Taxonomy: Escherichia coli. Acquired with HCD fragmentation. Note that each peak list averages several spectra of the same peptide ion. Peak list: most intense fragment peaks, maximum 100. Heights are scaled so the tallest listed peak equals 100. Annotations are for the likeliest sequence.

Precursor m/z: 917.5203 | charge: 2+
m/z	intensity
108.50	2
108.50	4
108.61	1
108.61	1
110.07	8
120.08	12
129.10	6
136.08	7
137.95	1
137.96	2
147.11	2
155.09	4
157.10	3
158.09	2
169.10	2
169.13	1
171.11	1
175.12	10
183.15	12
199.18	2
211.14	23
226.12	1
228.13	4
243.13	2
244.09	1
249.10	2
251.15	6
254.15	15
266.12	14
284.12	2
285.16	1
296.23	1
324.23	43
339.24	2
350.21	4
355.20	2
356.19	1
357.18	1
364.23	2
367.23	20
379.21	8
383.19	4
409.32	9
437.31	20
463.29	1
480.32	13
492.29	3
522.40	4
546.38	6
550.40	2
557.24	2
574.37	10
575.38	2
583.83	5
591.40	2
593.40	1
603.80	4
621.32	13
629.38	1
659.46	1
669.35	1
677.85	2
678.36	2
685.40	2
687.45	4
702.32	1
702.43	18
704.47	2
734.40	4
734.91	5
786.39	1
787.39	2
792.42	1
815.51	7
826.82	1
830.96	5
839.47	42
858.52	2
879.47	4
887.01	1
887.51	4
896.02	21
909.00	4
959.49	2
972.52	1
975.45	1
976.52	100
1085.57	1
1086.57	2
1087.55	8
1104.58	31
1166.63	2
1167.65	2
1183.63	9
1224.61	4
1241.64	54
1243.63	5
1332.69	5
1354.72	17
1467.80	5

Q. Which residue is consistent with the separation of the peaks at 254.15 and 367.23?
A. gap=113.08; residue=leucine or isoleucine (L/I); residue mass=113.08

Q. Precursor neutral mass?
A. That works out to 1833.026 Da: (m/z − 1.00728) × 2.

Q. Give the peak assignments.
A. y1 +R 175.12, y7 879.47, y8 +P 976.52, y9 +Q 1104.58, y10 +H 1241.64, y10++ 621.32, y11 +I 1354.72, y12 +L 1467.80, y12++ 734.40, y14++ +PL 839.47, b1 +(carb)-I 157.10, b2 +P 254.15, b3 +L 367.23, b4 +L 480.32, b5 +I 593.40, b7 +HQ 858.52, y1-NH3 158.09, y8-NH3 959.49, y9-H2O 1086.57, y9-NH3 1087.55, y10-NH3 1224.61, y11-NH3++ 669.35, y14-NH3++ 830.96, b5-H2O 575.38, a1 129.10, a3 339.24, parent-NH3++ 909.00, int(PL-CO) 183.15, int(PL) 211.14, int(QP) 226.12, int(NL) 228.13, int(IH) 251.15, int(HQ) 266.12, int(PLL) 324.23, int(LIH) 364.23, int(IHQ) 379.21, int(PLLI) 437.31, int(LIHQ) 492.29, int(PLLIH) 574.37, int(PLLIHQ) 702.43, imm(H) 110.07, imm(Y) 136.08, y12++ M+1 734.91

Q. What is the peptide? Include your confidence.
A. (carb)-IPLLIHQPSYNLLNR, 0.99

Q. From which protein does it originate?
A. L-glyceraldehyde 3-phosphate reductase (gpr, Q46851), residues 187 to 201.

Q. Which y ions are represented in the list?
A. y1, y7, y8, y9, y10, y11, y12 and y14.

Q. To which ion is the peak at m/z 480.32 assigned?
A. The peak at m/z 480.32 comes from b4, that is, the first 4 residues (IPLL), charge 1+.